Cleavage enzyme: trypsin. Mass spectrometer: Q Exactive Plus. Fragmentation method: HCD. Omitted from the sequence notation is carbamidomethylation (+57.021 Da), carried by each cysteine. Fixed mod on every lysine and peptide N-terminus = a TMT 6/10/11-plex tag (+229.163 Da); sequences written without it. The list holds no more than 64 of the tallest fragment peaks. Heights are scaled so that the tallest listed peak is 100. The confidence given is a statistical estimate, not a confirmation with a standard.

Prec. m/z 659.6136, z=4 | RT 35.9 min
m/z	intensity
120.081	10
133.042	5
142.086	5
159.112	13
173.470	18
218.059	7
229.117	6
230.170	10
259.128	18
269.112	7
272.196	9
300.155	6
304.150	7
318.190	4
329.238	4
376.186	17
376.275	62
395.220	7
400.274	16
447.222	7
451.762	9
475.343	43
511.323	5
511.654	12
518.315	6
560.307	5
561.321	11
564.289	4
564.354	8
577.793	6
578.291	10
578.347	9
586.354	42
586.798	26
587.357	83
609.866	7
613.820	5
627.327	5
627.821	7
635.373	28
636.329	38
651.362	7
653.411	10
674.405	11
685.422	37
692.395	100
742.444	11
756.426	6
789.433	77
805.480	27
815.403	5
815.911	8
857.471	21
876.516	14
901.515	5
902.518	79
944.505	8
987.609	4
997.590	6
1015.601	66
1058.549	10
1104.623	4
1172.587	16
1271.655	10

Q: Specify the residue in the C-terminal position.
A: K = lysine.

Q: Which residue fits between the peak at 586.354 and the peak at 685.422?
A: Gap 99.068: valine (V), residue mass 99.068.

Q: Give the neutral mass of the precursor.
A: 2634.425 Da; that is (m/z − 1.00728) times 4.

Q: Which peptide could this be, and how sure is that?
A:
  VAWVGDSNNVLFDLAIGCVK (0.99)

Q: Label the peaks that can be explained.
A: 120.081 = Imm-F; 133.042 = Imm-C(cam); 218.059 = internal GC; 229.117 = internal DL; 230.170 = cleaved tag; 300.155 = internal DLA; 318.190 = y3^2; 329.238 = b1; 376.186 = internal LFD; 376.275 = y1; 400.274 = b2; 447.222 = internal FDLA; 475.343 = y2; 586.354 = b3; 635.373 = y3; 685.422 = b4; 692.395 = y4; 742.444 = b5; 805.480 = y5; 857.471 = b6; 876.516 = y6; 944.505 = b7; 1058.549 = b8; 1104.623 = y8; 1172.587 = b9; 1271.655 = b10

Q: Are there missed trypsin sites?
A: No site was missed.

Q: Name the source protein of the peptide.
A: Ornithine carbamoyltransferase, mitochondrial (CTHT_0008700, G0S045, Chaetomium thermophilum), residues 199 to 218.

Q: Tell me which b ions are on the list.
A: b1, b2, b3, b4, b5, b6, b7, b8, b9 and b10.